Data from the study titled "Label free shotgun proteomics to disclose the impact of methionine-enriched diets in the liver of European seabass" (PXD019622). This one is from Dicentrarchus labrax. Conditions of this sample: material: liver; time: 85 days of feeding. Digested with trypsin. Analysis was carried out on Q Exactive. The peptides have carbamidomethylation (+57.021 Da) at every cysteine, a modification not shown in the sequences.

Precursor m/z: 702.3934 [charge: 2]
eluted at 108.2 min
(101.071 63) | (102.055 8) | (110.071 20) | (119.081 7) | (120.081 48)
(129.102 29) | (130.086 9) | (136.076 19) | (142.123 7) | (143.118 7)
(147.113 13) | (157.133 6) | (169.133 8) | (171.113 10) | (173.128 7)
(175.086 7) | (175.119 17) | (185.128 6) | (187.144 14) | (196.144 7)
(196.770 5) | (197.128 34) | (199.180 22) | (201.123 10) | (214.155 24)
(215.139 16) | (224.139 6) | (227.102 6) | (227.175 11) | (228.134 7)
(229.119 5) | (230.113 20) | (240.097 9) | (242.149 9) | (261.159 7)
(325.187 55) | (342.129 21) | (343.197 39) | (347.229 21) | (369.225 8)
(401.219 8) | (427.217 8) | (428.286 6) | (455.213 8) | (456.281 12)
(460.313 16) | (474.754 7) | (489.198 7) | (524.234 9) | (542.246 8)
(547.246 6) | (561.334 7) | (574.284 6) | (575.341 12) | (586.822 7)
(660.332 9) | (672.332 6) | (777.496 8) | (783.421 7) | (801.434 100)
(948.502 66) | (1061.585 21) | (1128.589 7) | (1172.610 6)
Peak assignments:
ion	m/z
immonium Q	101.07
immonium E	102.06
immonium F	120.08
y1-H2O	129.10
y1-NH3	130.09
y1	147.11
int(IS-CO)	173.13
a2	187.14
b2-H2O	197.13
int(IS)	201.12
int(QI-CO)	214.16
b2	215.14
int(PE)	227.10
int(DI)	229.12
int(TQ)	230.11
int(QI)	242.15
int(IF)	261.16
b3-H2O	325.19
int(PED)	342.13
b3	343.20
y3	347.23
y7^2+	401.22
a4	428.29
int(PEDI)	455.21
b4	456.28
y4	460.31
y8^2+	474.75
int(FPED)	489.20
int(PEDIS)	542.25
y5	575.34
y7-H2O	783.42
y7	801.43
y8	948.50
y9	1061.59
y10-NH3	1172.61
Peptide: LTQIFPEDISLK, 0.99
Modifications: none
Molecular formula: C65H106N14O20
Theoretical neutral mass: 1402.7708 Da
Precursor mass error: +1.0 ppm
Intensity explained: 74%
Backbone bonds with an ion: 8 of 11
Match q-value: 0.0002
Protein: Aspartyl/asparaginyl beta-hydroxylase (unm_hu7910, A0A8P4GI56)
Organism: Dicentrarchus labrax
Observed mass: 1402.772 Da
Residues the ladder does not order: L1-T2, P6-E7, S10-L11